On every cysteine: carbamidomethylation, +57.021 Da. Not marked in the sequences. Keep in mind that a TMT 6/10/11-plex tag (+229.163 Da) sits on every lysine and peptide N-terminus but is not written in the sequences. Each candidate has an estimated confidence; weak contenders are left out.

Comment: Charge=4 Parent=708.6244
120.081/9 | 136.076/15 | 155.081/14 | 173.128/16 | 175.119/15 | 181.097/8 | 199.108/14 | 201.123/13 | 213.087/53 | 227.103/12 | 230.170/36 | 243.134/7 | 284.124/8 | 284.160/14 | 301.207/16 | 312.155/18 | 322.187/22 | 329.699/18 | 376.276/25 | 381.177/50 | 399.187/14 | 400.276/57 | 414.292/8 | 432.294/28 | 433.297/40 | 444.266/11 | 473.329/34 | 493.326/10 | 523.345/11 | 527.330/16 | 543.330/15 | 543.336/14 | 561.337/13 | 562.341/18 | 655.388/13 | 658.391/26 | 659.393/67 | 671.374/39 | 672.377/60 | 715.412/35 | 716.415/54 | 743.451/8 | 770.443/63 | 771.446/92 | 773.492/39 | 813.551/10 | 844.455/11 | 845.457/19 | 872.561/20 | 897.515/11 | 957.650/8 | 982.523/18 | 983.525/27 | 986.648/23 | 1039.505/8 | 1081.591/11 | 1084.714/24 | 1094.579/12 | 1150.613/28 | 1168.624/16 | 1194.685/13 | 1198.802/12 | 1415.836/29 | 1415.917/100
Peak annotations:
175.119 → y1 +R
527.330 → y5
655.388 → y6 +Q
897.515 → y8 +EL
1194.685 → y11 +PTV
301.207 → b1 +A
400.276 → b2 +V
1094.579 → b9
230.170 → tag ion
ID: AVPPNNSNAAEDDLPTVELQGVVPR - 0.90
Modifications: only the fixed ones
Elemental formula: C119[13C]4H200N33[15N]O42
Calculated mass: 2830.4664 Da
Precursor error: +0.7 ppm
Protein's organism: Homo sapiens
Residues whose order the peaks leave open: P3-A9, A10-L14, P15-V17, E18-L19, G21-P24

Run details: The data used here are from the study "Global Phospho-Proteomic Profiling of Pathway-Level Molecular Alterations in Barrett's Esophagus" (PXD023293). The analysed material came from Homo sapiens. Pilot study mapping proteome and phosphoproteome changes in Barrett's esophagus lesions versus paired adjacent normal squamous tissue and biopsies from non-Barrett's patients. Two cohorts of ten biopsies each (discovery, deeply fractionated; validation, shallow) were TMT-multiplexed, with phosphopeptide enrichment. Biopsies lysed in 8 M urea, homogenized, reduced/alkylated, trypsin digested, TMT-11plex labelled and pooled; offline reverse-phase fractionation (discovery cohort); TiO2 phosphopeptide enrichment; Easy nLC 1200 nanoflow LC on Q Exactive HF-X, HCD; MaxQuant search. The sample: material: esophageal biopsy; multiplexed: Barrett's esophagus, paired adjacent normal and non-Barrett's control biopsies. The peptides come from proteins digested with trypsin. Instrument: Q Exactive HF-X. Note that fragments of known charge are reported as if singly charged.